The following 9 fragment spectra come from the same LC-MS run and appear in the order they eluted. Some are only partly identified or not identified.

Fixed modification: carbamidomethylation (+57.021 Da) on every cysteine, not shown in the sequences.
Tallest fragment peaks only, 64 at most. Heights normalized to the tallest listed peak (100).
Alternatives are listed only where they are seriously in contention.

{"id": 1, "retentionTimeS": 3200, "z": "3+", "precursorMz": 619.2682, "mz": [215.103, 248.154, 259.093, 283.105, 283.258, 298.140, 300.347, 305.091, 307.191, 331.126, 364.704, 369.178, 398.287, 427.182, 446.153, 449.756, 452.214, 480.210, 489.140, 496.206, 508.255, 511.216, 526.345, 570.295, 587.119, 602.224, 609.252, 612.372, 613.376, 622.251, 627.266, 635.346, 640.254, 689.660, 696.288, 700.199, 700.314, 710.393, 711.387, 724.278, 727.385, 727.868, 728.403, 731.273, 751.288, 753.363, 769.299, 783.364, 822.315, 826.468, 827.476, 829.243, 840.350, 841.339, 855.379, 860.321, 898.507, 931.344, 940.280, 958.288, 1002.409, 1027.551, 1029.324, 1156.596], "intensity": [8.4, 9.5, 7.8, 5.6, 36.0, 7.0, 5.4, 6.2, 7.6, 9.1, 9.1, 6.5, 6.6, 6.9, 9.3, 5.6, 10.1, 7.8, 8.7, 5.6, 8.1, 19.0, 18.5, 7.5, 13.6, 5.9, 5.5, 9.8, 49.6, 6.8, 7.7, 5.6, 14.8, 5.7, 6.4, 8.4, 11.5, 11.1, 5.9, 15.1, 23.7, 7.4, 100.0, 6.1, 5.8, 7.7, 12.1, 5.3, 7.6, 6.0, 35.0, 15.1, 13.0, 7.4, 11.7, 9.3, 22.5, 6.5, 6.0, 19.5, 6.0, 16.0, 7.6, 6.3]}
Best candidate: SGCS(+79.97)DLEEAVDSGADK(+4.03)K(+4.03)
Match probability: 80%
Not ruled out: S(+79.97)GCSDLEEAVDSGADK(+4.03)K(+4.03) (15%)
Protein: Golgi-specific brefeldin A-resistance guanine nucleotide exchange factor 1 (GBF1, Q92538)
Observed mass: 1854.783 Da
Matched peaks (top candidate): int(VD) at 215.103; int(DK(+4.03)) at 248.154; int(EE) at 259.093; y2 at 283.258; b3 at 305.091; y6 2+ at 307.191; int(DSGA) at 331.126; y7 2+ at 364.704; y3 at 398.287; y9 2+ at 449.756; b5-H3PO4 at 489.140; y5 at 526.345; y11-NH3 2+ at 570.295; b5 at 587.119; b6-H3PO4 at 602.224; y6 at 613.376; y12 2+ at 635.346; b6 at 700.199; y7-H2O at 710.393; y7-NH3 at 711.387; y7 at 728.403; b7-H3PO4 at 731.273; y8 at 827.476; b7 at 829.243; b8-H3PO4 at 860.321; y9 at 898.507; b9-H3PO4 at 931.344; b8-H2O at 940.280; b8 at 958.288; y10 at 1027.551; b9 at 1029.324; y11 at 1156.596

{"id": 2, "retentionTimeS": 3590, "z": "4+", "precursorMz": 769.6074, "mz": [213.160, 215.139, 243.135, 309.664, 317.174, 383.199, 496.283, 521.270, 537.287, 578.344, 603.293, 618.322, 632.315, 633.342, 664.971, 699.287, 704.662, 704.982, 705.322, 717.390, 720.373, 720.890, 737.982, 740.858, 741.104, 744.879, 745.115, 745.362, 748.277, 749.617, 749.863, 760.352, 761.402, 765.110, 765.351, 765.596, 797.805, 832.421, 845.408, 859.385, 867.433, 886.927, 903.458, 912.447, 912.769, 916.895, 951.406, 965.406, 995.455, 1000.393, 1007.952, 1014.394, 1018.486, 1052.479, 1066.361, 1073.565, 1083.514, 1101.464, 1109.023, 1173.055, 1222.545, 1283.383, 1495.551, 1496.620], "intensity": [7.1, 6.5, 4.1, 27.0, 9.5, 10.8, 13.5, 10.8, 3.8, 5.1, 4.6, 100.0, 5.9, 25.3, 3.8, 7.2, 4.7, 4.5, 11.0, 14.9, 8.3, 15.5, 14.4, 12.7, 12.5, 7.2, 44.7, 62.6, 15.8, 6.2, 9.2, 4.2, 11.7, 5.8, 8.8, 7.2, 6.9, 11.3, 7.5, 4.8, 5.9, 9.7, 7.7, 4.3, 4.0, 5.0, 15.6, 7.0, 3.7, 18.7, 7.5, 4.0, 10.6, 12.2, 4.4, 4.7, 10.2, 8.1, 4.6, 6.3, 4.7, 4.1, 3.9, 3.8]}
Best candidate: LESYR(+6.02)PDTDLSR(+6.02)EDT(+79.97)GCNLQHISDR(+6.02)
Match probability: 65%
Not ruled out: LESYR(+6.02)PDTDLS(+79.97)R(+6.02)EDTGCNLQHISDR(+6.02) (20%)
Protein: Cyclin-Y (CCNY, Q8ND76)
Observed mass: 3074.400 Da
Matched peaks (top candidate): a2 at 215.139; b2 at 243.135; y5 2+ at 317.174; y3 at 383.199; y4 at 496.283; y10 2+ at 603.293; y5 at 633.342; y16 3+ at 664.971; prec-H3PO4 4+ at 745.115; prec-H3PO4 4+ M+1 at 745.362; y6 at 761.402; prec-H2O 4+ at 765.110; prec-NH3 4+ at 765.351; prec-NH3 4+ M+1 at 765.596; b14 2+ at 845.408; b7 at 867.433; b15-H3PO4 2+ at 886.927; b17-H3PO4 2+ at 995.455; b18-H3PO4 2+ at 1052.479; b9 at 1083.514; b18 2+ at 1101.464; b19-H3PO4 2+ at 1109.023; b20-H3PO4 2+ at 1173.055

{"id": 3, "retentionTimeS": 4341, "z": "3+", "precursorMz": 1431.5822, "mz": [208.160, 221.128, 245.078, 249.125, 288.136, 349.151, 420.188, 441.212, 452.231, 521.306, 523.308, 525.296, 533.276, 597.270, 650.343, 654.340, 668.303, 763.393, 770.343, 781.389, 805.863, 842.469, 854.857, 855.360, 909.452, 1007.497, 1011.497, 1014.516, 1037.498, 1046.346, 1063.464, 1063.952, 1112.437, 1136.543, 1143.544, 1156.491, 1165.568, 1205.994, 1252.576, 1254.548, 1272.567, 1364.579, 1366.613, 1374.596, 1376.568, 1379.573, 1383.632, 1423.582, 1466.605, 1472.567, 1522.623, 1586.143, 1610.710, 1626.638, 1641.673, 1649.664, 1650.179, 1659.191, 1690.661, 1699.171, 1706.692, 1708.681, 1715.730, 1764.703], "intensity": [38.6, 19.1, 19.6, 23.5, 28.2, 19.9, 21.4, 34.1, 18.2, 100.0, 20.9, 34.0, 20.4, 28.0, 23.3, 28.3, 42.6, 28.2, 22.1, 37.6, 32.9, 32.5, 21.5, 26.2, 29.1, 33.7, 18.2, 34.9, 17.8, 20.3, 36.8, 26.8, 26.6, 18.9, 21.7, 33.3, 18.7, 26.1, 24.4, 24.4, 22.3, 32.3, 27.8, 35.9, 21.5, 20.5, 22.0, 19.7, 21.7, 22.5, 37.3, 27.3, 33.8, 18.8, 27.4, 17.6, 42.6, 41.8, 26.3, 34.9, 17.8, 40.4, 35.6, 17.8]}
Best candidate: FTGYQAIQQQSSSETEGEGGNTADAS(+79.97)S(+79.97)EEEGDR(+6.02)VEEDGK(+4.03)
Match probability: 75%
Observed mass: 4291.725 Da
Matched peaks: y2 at 208.160; a2 at 221.128; b2 at 249.125; b3-H2O at 288.136; int(GYQ) at 349.151; int(GYQA) at 420.188; y4 at 452.231; b5 at 597.270; b6 at 668.303; b7 at 781.389; y7 at 842.469; y15-H3PO4 2+ at 854.857; y15-H3PO4 2+ M+1 at 855.360; b8 at 909.452; y9 at 1014.516; b9 at 1037.498; y21-H3PO4 2+ at 1112.437; y10 at 1143.544; b10 at 1165.568; y12-H2O at 1383.632; y15-H3PO4 at 1708.681

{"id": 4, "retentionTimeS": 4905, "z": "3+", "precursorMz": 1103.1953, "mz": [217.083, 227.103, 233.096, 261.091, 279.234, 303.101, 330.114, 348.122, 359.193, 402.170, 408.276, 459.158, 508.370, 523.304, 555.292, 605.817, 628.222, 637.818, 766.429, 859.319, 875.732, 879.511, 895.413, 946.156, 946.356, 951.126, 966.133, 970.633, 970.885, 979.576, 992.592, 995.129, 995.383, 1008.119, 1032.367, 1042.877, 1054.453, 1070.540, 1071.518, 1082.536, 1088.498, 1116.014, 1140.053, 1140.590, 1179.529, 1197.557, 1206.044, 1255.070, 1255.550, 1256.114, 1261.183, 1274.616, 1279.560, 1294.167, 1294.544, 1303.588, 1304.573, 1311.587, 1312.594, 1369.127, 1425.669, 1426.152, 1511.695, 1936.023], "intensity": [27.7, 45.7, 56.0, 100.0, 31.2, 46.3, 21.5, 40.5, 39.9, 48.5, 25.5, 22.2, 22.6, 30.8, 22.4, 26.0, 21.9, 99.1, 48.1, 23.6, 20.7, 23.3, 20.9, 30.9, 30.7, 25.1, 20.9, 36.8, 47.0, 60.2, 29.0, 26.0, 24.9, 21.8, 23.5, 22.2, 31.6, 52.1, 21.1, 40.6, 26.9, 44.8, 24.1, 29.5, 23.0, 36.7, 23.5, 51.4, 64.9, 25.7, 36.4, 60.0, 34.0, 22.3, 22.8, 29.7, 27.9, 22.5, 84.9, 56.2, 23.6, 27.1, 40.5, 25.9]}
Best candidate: T(+79.97)PPR(+6.02)DLPTIPGVTSPSSDEPPM(+15.99)EASQSHLR(+6.02)
Match probability: 55%
Observed mass: 3306.564 Da
Matched peaks: b5-H3PO4 at 555.292; y11-CH4SO 2+ at 605.817; y11 2+ at 637.818; y16 2+ at 895.413; b9-H3PO4 at 979.576; prec-H3PO4 3+ at 1070.540; y21 2+ at 1116.014; b22-NH3 2+ at 1179.529; y11 at 1274.616; b24-NH3 2+ at 1279.560

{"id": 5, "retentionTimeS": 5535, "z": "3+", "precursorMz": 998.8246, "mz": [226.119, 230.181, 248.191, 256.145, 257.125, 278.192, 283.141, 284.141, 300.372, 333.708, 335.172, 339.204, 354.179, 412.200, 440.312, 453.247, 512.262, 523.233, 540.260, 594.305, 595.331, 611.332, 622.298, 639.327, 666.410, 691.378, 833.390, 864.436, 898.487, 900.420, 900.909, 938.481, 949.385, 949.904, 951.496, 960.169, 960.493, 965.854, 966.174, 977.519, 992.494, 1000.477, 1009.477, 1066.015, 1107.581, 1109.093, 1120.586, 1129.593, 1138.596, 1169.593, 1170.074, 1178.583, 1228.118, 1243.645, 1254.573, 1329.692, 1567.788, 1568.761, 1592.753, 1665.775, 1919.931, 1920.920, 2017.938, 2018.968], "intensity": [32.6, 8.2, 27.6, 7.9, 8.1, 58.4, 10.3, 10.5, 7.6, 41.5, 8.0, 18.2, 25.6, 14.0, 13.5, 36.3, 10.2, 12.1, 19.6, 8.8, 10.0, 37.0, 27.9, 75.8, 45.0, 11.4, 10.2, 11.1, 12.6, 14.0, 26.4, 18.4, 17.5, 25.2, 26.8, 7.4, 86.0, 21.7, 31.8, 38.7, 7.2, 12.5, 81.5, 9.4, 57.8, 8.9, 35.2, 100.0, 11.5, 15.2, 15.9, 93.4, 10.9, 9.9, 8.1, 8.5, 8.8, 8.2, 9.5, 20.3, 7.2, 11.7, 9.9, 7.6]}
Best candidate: WPQGAVPQLPPSAPATSEMTTT(+79.97)PER(+6.02)PR(+6.02)
Match probability: 50%
Not ruled out: WPQGAVPQLPPSAPATS(+79.97)EMTTTPER(+6.02)PR(+6.02) (15%); WPQGAVPQLPPSAPATSEMT(+79.97)TTPER(+6.02)PR(+6.02) (10%); WPQGAVPQLPPSAPAT(+79.97)SEMTTTPER(+6.02)PR(+6.02) (10%)
Protein: Multifunctional protein CAD (CAD, P27708)
Observed mass: 2993.452 Da
Matched peaks (top candidate): int(PQ) at 226.119; a2 at 256.145; int(QGA) at 257.125; y2 at 278.192; int(PQG) at 283.141; b2 at 284.141; y5 2+ at 333.708; int(PQL) at 339.204; int(PQGA) at 354.179; b3 at 412.200; y3 at 440.312; int(PQGAV) at 453.247; a5 at 512.262; b5-NH3 at 523.233; b5 at 540.260; a6 at 611.332; b6-NH3 at 622.298; b6 at 639.327; y5 at 666.410; y14 2+ at 833.390; b8 at 864.436; b9-NH3 at 960.493; prec-H3PO4 3+ at 966.174; b9 at 977.519; y18-H2O 2+ at 1000.477; y18 2+ at 1009.477; y19 2+ at 1066.015; y21-H3PO4 2+ at 1129.593; y21-NH3 2+ at 1170.074; y21 2+ at 1178.583; y22 2+ at 1228.118; b13 at 1329.692; y14-H3PO4 at 1567.788; y14 at 1665.775; y18-H3PO4 at 1919.931; y17 at 1920.920; y18 at 2017.938

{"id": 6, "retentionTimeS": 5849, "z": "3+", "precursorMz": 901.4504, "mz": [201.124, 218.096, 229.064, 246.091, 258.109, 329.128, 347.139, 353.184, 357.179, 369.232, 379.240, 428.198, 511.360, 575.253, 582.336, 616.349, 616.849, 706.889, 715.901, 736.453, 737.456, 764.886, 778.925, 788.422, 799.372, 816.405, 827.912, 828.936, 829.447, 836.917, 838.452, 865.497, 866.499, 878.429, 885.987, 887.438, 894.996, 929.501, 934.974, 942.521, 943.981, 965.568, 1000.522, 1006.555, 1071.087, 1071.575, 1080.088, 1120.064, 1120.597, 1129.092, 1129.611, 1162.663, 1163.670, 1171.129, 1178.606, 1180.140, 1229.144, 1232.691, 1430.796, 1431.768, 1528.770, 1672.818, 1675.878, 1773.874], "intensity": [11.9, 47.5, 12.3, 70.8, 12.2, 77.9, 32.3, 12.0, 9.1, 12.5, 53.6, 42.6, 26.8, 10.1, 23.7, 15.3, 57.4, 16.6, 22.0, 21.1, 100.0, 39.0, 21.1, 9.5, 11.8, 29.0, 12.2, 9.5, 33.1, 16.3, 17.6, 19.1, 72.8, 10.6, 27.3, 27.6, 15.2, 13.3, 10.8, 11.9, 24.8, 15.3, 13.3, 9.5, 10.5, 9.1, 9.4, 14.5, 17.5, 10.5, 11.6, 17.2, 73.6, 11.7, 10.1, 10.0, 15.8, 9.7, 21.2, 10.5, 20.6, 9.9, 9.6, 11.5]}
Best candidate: NMTVEQLLTGSPTS(+79.97)PTVEPEK(+4.03)PTR(+6.02)
Match probability: 99%
PTMs: phosphorylation on S14, a SILAC label on K21 and a heavy SILAC label on R24
Theoretical neutral mass: 2701.3279 Da
Precursor mass error: +0.5 ppm
Intensity explained: 76%
Protein: (E3-independent) E2 ubiquitin-conjugating enzyme (UBE2O, Q9C0C9)
Observed mass: 2701.329 Da
Matched peaks: int(TV) at 201.124; a2 at 218.096; b2-NH3 at 229.064; b2 at 246.091; int(EQ) at 258.109; b3-H2O at 329.128; b3 at 347.139; int(VEQ) at 357.179; y6 2+ at 369.232; y3 at 379.240; b4-H2O at 428.198; y4 at 511.360; b5 at 575.253; y10 2+ at 582.336; y11-H3PO4 2+ at 616.849; y13-H3PO4 2+ at 715.901; y6 at 737.456; y13 2+ at 764.886; b7-NH3 at 799.372; y15-H2O 2+ at 827.912; y15 2+ at 836.917; y16-H3PO4 2+ at 838.452; y7 at 866.499; y16-H2O 2+ at 878.429; y16 2+ at 887.438; y17-H3PO4 2+ at 894.996; y17-H2O 2+ at 934.974; y17 2+ at 943.981; y8 at 965.568; y18 2+ at 1000.522; y20-H3PO4 2+ at 1080.088; y20-H2O 2+ at 1120.064; y21-H3PO4 2+ at 1129.611; y10 at 1163.670; y21 2+ at 1178.606; y22-H3PO4 2+ at 1180.140; y11-H3PO4 at 1232.691; y13-H3PO4 at 1430.796; y13 at 1528.770; y15 at 1672.818; y16 at 1773.874

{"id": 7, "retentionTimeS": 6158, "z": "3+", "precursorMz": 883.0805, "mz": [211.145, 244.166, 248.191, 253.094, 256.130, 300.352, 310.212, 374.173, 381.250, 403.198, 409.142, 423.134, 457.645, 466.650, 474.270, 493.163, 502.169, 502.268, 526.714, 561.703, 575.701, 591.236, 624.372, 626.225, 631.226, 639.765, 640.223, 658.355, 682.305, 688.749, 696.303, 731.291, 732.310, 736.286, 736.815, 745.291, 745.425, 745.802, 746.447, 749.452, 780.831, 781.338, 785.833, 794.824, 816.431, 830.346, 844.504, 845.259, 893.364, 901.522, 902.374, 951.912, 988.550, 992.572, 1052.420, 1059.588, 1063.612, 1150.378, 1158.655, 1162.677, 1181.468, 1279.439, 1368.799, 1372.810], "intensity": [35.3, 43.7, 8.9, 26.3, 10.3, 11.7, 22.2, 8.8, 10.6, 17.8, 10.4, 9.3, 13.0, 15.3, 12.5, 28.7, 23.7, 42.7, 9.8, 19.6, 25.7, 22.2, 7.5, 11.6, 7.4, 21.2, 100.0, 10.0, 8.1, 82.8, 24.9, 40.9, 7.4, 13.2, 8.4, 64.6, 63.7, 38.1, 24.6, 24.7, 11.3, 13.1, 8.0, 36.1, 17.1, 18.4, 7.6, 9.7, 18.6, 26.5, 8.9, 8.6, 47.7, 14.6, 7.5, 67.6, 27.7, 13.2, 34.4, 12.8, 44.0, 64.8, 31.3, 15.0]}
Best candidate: HDS(+79.97)SGSGHSAFEPLVASGVPASFVPK
Match probability: 35%
Not ruled out: HDSS(+79.97)GSGHSAFEPLVASGVPASFVPK (30%); HDSSGS(+79.97)GHSAFEPLVASGVPASFVPK (30%)
Protein: Nuclear envelope pore membrane protein POM 121C (POM121C, A8CG34)
Observed mass: 2646.220 Da
Matched peaks (top candidate): int(PL) at 211.145; y2 at 244.166; b2 at 253.094; int(PAS) at 256.130; int(PLV) at 310.212; int(FEP) at 374.173; int(PLVA) at 381.250; int(PASF) at 403.198; b4-H3PO4 at 409.142; b8 2+ at 423.134; b9-H2O 2+ at 457.645; b9 2+ at 466.650; b10-H2O 2+ at 493.163; b10 2+ at 502.169; int(PASFV) at 502.268; b11-H3PO4 2+ at 526.714; b11 2+ at 575.701; b12-H3PO4 2+ at 591.236; b12-H2O 2+ at 631.226; b13-H3PO4 2+ at 639.765; b12 2+ at 640.223; b13 2+ at 688.749; b14-H3PO4 2+ at 696.303; b14-H2O 2+ at 736.286; b14 2+ at 745.291; y7 at 745.425; b15 2+ at 794.824; b16 2+ at 830.346; y8 at 844.504; b8 at 845.259; b18-H2O 2+ at 893.364; y9 at 901.522; b18 2+ at 902.374; b19 2+ at 951.912; y10 at 988.550; b11-H3PO4 at 1052.420; y11 at 1059.588; y12 at 1158.655; b12-H3PO4 at 1181.468; b12 at 1279.439; y14 at 1368.799

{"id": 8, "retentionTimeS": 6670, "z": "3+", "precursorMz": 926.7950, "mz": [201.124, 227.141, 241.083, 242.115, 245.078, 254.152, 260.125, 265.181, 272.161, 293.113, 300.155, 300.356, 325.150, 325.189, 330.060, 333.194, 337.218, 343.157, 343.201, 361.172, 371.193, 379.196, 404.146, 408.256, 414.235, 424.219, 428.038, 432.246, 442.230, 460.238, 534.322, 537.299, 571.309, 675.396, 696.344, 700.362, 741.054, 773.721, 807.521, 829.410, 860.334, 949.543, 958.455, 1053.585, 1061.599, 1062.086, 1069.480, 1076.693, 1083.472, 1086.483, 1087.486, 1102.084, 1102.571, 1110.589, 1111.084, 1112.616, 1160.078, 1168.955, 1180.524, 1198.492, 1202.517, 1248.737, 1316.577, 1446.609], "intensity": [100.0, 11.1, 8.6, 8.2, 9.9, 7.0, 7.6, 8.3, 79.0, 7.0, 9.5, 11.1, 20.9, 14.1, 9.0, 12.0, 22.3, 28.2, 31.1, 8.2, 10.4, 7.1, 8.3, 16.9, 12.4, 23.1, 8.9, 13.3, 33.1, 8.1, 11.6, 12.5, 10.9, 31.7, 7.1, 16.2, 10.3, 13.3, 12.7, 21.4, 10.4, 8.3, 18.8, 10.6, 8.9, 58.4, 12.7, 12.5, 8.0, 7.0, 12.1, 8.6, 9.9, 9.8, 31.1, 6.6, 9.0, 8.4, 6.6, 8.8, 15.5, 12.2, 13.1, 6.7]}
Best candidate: TGTTVPES(+79.97)IHS(+79.97)FIGDGLVK(+4.03)PEALNK(+4.03)
Match probability: 90%
PTMs: phosphorylation on S8, phosphorylation on S11, a SILAC label on K19 and a SILAC label on K25
Theoretical neutral mass: 2777.3530 Da
Precursor mass error: +3.7 ppm
Intensity explained: 22%
Protein: Serine/threonine-protein kinase mTOR (MTOR, P42345)
Observed mass: 2777.363 Da
Matched peaks: b3-H2O at 242.115; b3 at 260.125; y2 at 265.181; b4-H2O at 343.157; b4 at 361.172; a5 at 432.246; b5-H2O at 442.230; b5 at 460.238; y6 at 675.396; y7 at 807.521; y10 at 1076.693; y20-H3PO4 2+ at 1111.084; y20 2+ at 1160.078; y12 at 1248.737

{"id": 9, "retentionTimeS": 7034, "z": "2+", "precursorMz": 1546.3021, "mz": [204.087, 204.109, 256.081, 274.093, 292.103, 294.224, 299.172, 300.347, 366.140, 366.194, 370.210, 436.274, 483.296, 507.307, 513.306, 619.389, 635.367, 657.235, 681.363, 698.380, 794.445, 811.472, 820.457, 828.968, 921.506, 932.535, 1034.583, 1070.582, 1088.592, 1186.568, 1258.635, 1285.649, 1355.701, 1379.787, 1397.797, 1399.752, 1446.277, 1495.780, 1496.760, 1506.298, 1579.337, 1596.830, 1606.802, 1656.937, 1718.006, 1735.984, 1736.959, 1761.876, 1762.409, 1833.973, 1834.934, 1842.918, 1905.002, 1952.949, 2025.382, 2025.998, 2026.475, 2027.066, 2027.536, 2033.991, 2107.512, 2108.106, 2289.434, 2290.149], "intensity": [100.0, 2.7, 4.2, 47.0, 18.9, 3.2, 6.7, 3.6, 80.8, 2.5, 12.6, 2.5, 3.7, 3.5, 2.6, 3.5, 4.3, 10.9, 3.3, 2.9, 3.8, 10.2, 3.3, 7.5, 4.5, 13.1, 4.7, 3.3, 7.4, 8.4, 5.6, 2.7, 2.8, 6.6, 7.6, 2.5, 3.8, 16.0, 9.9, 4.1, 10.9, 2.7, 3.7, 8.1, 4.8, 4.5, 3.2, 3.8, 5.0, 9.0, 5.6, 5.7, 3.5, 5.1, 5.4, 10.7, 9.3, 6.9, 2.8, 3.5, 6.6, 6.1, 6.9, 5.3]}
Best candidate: NAIAITNISSSDAPLQPLVSS(+79.97)PSLQAAVDK(+4.03)
Match probability: 85%
Not ruled out: NAIAITNISSSDAPLQPLVS(+79.97)SPSLQAAVDK(+4.03) (15%)
PTMs: phosphorylation on S21 and a SILAC label on K30
Theoretical neutral mass: 3090.5788 Da
Precursor mass error: +3.5 ppm
Intensity explained: 24%
Protein: Stromal membrane-associated protein 1 (SMAP1, Q8IYB5)
Observed mass: 3090.590 Da
Matched peaks (top candidate): b3 at 299.172; b4 at 370.210; y4 at 436.274; b5 at 483.296; y5 at 507.307; y6 at 635.367; b7-NH3 at 681.363; b7 at 698.380; b8-NH3 at 794.445; b8 at 811.472; y9 at 932.535; y11-H3PO4 at 1088.592; y11 at 1186.568; b13 at 1258.635; y12 at 1285.649; b14 at 1355.701; y14-H3PO4 at 1397.797; y14 at 1495.780; b16 at 1596.830; y15-NH3 at 1606.802; y17-H3PO4 at 1735.984; y17 at 1833.973; y18 at 1905.002

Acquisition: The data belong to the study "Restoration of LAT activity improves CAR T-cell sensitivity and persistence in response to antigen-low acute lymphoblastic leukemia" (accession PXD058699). In terms of species, the sample is from Homo sapiens. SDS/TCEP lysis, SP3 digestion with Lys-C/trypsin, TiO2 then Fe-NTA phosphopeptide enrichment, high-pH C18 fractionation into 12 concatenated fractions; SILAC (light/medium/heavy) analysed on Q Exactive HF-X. Experimental condition: strain: Jurkat (CD22BBz CAR clone) co-incubated with NALM6; material: cells; time: 15 min co-incubation; extract: phosphopeptides (TiO2 and Fe-NTA enrichment); fraction: high pH fraction 6. The protease here was trypsin. For these measurements the instrument was Q Exactive HF-X and fragmentation was done by HCD.